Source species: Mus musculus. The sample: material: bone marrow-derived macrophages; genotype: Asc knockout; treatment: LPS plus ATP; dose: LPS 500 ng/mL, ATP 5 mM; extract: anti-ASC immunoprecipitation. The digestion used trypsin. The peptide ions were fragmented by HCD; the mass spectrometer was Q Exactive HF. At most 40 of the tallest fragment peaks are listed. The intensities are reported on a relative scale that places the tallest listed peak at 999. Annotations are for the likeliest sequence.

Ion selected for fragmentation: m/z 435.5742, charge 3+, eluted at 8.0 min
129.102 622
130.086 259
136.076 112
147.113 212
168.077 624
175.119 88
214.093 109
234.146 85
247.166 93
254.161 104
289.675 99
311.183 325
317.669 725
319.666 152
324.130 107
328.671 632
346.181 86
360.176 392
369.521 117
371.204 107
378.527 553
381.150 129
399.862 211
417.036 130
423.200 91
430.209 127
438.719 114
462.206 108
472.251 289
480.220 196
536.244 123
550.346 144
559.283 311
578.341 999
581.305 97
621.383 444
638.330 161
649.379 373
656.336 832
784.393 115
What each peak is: y1 = 147.11, y2 = 234.15, y3 = 371.20, y4 = 472.25, y5 = 559.28, y6 = 656.34, y6++ = 328.67, y8 = 784.39, b2 = 254.16, b3 = 311.18, b6 = 578.34, b6++ = 289.68, b7 = 649.38, y1-H2O = 129.10, y1-NH3 = 130.09, y6-H2O = 638.33, y6-H2O++ = 319.67, a6 = 550.35, a7 = 621.38, internal-PSTH = 423.20
Putative peptide: RPGPLGAPSTHSK
How sure: 0.99
PTMs: none | Calculated monoisotopic mass: 1303.6997 Da | Matched intensity: 60% | Cleavages seen: 10 of 12 | Source protein: Coiled-coil domain-containing protein 88B (Ccdc88b, Q4QRL3) | Residues: 1428-1440 | Stretches of unproven order: R1-P2, P4-L5